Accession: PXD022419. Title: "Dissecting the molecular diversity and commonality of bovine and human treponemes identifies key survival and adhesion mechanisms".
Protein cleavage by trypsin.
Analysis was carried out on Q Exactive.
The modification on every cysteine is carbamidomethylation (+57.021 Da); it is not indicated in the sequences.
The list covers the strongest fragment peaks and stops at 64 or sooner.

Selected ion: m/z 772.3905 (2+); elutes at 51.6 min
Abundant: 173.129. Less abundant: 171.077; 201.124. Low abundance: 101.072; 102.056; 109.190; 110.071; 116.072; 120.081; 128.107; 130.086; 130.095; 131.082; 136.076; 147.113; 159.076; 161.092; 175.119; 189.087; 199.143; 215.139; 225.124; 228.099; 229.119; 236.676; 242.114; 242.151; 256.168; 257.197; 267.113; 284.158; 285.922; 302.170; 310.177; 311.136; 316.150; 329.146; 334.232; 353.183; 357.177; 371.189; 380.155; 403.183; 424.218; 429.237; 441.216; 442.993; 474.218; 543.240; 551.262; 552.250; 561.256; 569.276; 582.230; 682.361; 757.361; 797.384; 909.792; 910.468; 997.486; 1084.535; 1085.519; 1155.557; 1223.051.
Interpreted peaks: 147.113 -> y1+ +K, 310.177 -> y2+ +Y, 441.216 -> y3+ +M, 569.276 -> y4+ +Q, 682.361 -> y5+ +I, 797.384 -> y6+ +D, 910.468 -> y7+ +L, 1084.535 -> y9+ +SS, 1155.557 -> y10+ +A, 201.124 -> b2+ +SI, 302.170 -> b3+ +T, 130.086 -> y1-NH3+, 551.262 -> y4-H2O+, 552.250 -> y4-NH3+, 284.158 -> b3-H2O+, 371.189 -> b4-H2O+, 173.129 -> a2+, 131.082 -> internal-SA-CO, 159.076 -> internal-SA, 161.092 -> internal-TS-CO, 171.077 -> internal-TS-H2O, 189.087 -> internal-TS, 215.139 -> internal-IT, 229.119 -> internal-LD, 242.151 -> internal-IQ, 316.150 -> internal-SLD, 357.177 -> internal-DIQ, 403.183 -> internal-SSLD, 429.237 -> internal-SLDI, 101.072 -> imm(Q), 136.076 -> imm(Y)
Proposed peptide: SITSASSLDIQMYK
Conf.: very strong
PTMs: none
Chemical formula: C66H110N16O24S
Calculated monoisotopic mass: 1542.7600 Da
Matched intensity: 76%
Cleavages seen: 11 of 13
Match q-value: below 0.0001
Precursor neutral mass: 1542.766 Da